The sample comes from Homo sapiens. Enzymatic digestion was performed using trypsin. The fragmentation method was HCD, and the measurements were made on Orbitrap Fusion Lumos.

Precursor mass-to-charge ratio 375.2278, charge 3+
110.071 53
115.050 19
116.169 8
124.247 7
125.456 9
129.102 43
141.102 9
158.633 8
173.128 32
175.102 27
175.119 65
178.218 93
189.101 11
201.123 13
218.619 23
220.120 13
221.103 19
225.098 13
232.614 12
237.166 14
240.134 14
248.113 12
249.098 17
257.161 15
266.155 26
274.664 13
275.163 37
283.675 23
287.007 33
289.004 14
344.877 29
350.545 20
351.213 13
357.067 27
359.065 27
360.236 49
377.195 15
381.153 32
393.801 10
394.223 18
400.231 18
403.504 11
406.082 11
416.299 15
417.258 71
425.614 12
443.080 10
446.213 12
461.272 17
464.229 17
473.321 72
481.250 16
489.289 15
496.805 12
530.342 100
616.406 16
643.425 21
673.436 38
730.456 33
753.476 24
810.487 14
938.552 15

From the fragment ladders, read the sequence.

The precursor m/z of 375.2278 at charge 3+ translates to a neutral mass of 1122.662 Da.

y-ion series, C-terminus onward, starting at 19.018 (water plus a proton):
y1 175.119: +156.101 = R
y? 417.258: +242.139 = a gap (could be E + L/I, or K + N, in either order)
y? 530.342: +113.084 = L/I
y? 643.425: +113.083 = L/I
y? 730.456: +87.031 = S
From the end of the y ladder to the whole peptide (MH+): 393.21 = unidentified residues

Start at 1.007 (a proton) and follow the b series from the N-terminus:
b2 257.161: +256.154 = a gap (could be K + Q, in either order)
b3 394.223: +137.062 = H
b4 481.250: +87.027 = S

Partial sequence: {256.154}HSLL{242.139}R. Any L could be I.

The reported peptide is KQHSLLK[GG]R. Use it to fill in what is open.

The gap of 256.154 is KQ, calculated 256.154.
The gap of 242.139 is K[GG], calculated 242.138.
The peptide's calculated mass is 1122.662 Da.

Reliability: 0.99
Fragment annotation: imm H 110.071, y1 175.119, b3-NH3^2 189.101, b4-NH3^2 232.614, b2-NH3 240.134, b2 257.161, b3-NH3 377.195, b3 394.223, y2-NH3 400.231, y2 417.258, b4-NH3 464.229, b4 481.250, y7-H2O^2 489.289, y3 530.342, y4 643.425, y5 730.456